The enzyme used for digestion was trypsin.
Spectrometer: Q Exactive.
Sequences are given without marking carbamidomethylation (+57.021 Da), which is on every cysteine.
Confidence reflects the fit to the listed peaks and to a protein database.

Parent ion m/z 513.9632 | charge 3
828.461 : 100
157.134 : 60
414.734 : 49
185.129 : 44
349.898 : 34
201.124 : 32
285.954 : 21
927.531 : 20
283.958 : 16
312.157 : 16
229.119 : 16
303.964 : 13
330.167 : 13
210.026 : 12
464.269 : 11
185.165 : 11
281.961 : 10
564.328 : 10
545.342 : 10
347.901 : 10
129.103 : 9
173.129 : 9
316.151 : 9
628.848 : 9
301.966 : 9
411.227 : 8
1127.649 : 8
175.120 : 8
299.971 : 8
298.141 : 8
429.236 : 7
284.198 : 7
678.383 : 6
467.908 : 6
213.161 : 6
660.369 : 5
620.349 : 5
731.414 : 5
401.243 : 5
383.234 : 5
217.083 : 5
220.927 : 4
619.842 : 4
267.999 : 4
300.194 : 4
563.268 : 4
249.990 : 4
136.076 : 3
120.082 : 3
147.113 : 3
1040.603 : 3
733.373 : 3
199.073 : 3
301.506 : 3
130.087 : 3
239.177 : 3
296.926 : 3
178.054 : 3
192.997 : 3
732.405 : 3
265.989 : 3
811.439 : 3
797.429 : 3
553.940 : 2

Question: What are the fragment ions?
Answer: y1+ +R = 175.120; y4+ +KLE = 545.342; y5+ +D = 660.369; y6+ +A = 731.414; y7+ +P = 828.461; y7++ = 414.734; y8+ +V = 927.531; y8++ = 464.269; y10+ +SI = 1127.649; y10++ = 564.328; y11++ +E = 628.848; y12++ +V = 678.383; b2+ +AL = 185.129; b3+ +V = 284.198; y7-NH3+ = 811.439; y11-H2O++ = 619.842; a2+ = 157.134; int(SI-CO) = 173.129; int(LV-CO) = 185.165; int(ES-H2O) = 199.073; int(SI) = 201.124; int(LV) = 213.161; int(ES) = 217.083; int(VE) = 229.119; int(VES-H2O) = 298.141; int(SIV) = 300.194; int(ESI-H2O) = 312.157; int(VES) = 316.151; int(ESI) = 330.167; int(LVES) = 429.236

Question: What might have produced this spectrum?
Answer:
  ALVESIVPADKLER | very high

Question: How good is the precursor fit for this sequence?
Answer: Since the calculated m/z is 513.9629, the error works out to +0.6 ppm.

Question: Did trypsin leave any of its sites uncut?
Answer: The count is 1, after K11.

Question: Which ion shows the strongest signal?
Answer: The peak at m/z 828.461 comes from y7+, that is, the last 7 residues (PADKLER), charge 1+.

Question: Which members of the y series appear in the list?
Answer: y1, y4, y5, y6, y7, y8, y10, y11 and y12.